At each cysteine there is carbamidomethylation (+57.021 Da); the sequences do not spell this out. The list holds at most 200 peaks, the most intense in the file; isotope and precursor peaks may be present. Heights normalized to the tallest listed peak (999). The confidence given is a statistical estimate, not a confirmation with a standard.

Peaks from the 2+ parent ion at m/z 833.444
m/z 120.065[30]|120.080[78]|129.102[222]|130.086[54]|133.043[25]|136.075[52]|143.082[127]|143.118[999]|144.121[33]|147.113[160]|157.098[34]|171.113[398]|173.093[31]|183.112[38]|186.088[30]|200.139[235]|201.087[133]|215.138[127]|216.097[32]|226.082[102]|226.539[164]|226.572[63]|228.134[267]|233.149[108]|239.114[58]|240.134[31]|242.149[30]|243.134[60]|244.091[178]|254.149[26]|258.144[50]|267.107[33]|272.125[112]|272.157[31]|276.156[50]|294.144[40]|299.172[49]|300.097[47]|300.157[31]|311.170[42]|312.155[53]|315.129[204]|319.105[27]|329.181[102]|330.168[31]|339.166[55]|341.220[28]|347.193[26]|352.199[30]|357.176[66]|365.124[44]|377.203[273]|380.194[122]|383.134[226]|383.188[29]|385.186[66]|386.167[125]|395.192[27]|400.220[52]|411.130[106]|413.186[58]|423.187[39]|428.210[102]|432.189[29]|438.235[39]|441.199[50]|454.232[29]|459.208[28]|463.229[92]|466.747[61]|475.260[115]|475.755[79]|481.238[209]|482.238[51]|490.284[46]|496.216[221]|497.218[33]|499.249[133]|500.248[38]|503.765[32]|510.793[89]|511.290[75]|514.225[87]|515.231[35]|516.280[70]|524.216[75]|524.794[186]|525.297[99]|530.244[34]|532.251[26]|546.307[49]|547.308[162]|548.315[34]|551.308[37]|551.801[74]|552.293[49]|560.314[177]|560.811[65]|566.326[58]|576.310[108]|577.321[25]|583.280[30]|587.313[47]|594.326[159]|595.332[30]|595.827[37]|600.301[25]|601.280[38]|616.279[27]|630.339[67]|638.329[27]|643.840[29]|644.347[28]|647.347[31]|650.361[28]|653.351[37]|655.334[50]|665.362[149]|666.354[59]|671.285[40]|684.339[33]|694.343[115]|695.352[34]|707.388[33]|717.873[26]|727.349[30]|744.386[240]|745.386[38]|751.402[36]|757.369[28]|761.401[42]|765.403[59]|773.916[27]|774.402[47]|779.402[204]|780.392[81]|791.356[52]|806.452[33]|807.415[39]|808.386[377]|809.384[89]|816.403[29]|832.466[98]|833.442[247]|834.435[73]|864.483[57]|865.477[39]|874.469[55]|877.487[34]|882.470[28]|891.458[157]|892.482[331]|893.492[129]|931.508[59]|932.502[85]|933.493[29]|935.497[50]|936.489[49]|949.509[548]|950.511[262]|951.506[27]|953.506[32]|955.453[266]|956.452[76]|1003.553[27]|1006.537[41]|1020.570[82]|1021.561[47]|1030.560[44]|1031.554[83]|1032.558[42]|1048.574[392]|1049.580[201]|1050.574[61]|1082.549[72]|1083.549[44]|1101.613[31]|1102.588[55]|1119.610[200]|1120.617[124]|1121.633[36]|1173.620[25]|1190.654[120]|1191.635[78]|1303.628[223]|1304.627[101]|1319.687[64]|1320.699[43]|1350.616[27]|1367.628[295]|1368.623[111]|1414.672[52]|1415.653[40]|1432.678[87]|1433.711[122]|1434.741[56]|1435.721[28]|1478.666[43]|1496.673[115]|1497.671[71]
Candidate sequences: {"LEHTIANLGVAAENLT": "firm"}
Chemical formula: C72H120N20O25; Calculated mass: 1664.8733 Da; Matched intensity: 41%; Backbone bonds with an ion: 14 of 15; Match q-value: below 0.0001; Precursor neutral mass: 1664.873 Da; Order not shown by the fragments: L1-E2
Explained peaks: b9 at 949.509, b10 at 1048.574, b8 at 892.482, GVA internal at 228.134, b9 isotope at 950.511, precursor++ at 833.442, b4 at 481.238, AEN internal at 315.129, b7 at 779.402, b10 isotope at 1049.580, b11 at 1119.610, b10++ at 524.794, b11++ at 560.314, b5 at 594.326, b6 at 665.362, b8 isotope at 893.492, a2 at 215.138, AAEN internal at 386.167, b11 isotope at 1120.617, b14 at 1433.711, b3 at 380.194, b12 at 1190.654, b9++ at 475.260, AAE internal at 272.125, y2 at 233.149, b5-H2O at 576.310, AENL internal at 428.210, y3-H2O at 329.181, b10++ isotope at 525.297, b4-H2O at 463.229, b10-NH3 at 1031.554, b11-NH3++ at 551.801, b10-NH3++ at 516.280, ENL internal at 357.176, b11++ isotope at 560.811, b13 at 1319.687, b9-NH3++ at 466.747, b2 at 243.134, b15-NH3++ at 765.403, b9-H2O at 931.508, a5 at 566.326, b8-H2O at 874.469, b11-NH3 at 1102.588, ENL-H2O internal at 339.166, TIAN internal at 400.220, b4 isotope at 482.238, IAN internal at 299.172, y8 at 774.402, b12-NH3++ at 587.313, b10-H2O at 1030.560, b13 isotope at 1320.699, b7-H2O at 761.401, b10-NH3 isotope at 1032.558, b8-NH3++ at 438.235, y6-NH3 at 601.280, b11-H2O++ at 551.308, b12++ at 595.827, y5-NH3 at 530.244, b11-H2O at 1101.613, y3-NH3 at 330.168, b6-H2O at 647.347, a3 at 352.199, VAA internal at 242.149, b5 isotope at 595.332, y1 at 120.065, y8-NH3 at 757.369, LGVA internal at 341.220, y4-NH3 at 459.208, b9 2nd isotope at 951.506, b15++ at 773.916, y3 at 347.193, b12-NH3 at 1173.620, y6-H2O at 600.301

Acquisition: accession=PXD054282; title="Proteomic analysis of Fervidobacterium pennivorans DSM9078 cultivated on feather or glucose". organism=Fervidobacterium pennivorans DSM 9078. Recorded for this sample: strain: DSM 9078; genome: CP003260. The digesting enzyme was trypsin. Mass spectrometer: Orbitrap Exploris 480.